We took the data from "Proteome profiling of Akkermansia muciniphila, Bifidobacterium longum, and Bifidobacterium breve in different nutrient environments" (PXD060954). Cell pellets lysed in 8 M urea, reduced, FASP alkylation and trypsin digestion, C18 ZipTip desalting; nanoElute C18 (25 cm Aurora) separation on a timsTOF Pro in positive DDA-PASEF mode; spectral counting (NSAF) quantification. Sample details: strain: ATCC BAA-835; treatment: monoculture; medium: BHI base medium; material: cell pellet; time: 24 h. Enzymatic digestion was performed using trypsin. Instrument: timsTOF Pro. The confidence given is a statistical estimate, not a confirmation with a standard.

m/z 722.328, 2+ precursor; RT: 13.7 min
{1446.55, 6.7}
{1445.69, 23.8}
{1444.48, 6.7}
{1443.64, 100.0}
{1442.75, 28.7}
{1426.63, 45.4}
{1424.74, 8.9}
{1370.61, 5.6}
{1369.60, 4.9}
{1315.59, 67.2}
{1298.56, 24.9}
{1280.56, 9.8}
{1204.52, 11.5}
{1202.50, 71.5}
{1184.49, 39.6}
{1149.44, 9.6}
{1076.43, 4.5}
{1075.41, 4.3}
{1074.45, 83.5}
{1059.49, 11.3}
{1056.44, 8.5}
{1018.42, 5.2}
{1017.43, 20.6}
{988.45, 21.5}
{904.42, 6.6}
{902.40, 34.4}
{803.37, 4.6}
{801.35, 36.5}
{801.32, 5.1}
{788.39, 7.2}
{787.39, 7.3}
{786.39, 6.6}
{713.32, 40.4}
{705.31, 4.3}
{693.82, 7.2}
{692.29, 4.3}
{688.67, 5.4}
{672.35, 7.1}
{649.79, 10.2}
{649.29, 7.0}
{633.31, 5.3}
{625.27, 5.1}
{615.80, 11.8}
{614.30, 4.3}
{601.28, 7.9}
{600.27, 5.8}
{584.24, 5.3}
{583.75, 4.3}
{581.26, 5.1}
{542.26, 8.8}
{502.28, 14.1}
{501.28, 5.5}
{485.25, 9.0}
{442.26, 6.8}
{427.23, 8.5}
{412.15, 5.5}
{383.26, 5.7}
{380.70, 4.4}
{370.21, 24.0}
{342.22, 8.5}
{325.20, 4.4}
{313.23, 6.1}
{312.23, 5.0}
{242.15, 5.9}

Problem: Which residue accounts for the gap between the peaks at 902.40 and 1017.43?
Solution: Difference 115.03, in line with aspartate (D) (residue mass 115.03).

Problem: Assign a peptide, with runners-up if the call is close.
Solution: GALQGDTSNDYFR 0.99

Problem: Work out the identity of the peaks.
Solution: 242.15 = b3, 370.21 = b4, 427.23 = b5, 485.25 = y3, 542.26 = b6, 600.27 = y4, 649.29 = y11-H2O^2+, 649.79 = y11-NH3^2+, 693.82 = y12^2+, 713.32 = precursor-H2O^2+, 801.35 = y6, 902.40 = y7, 1017.43 = y8, 1056.44 = y9-H2O, 1074.45 = y9, 1184.49 = y10-H2O, 1202.50 = y10, 1298.56 = y11-NH3, 1315.59 = y11, 1369.60 = y12-NH3, 1370.61 = y12-NH3 isotope, 1443.64 = precursor

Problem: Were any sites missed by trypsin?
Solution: None were missed.

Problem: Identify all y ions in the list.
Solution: y3, y4, y6, y7, y8, y9, y10, y11 and y12.